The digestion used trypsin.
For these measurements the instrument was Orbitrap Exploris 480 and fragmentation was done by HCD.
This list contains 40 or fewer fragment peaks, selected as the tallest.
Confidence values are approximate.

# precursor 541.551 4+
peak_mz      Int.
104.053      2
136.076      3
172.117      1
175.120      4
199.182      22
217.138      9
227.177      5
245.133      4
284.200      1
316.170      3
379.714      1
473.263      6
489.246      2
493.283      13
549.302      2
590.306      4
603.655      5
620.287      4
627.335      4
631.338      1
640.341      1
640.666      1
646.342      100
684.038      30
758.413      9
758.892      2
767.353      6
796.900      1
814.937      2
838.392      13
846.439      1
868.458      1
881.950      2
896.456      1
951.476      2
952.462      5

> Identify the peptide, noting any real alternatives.
LLGAYLDRFEARPAASSVAR
Chance of being right: 0.99

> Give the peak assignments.
imm. Y = 136.08; y1 = 175.12; a2 = 199.18; b2 = 227.18; b3 = 284.20; y8++ = 379.71; y13+++ = 473.26; y10++ = 493.28; y15+++ = 549.30; y16+++ = 603.66; y17+++ = 627.34; y12++ = 631.34; y18+++ = 646.34; y19+++ = 684.04; y8 = 758.41; y15-NH3++ = 814.94
Looks chimeric with: MLAFMEQGR (2+), giving b2 = 245.13; b3 = 316.17; y4 = 489.25; y5 = 620.29; y6 = 767.35; y7 = 838.39; y8 = 951.48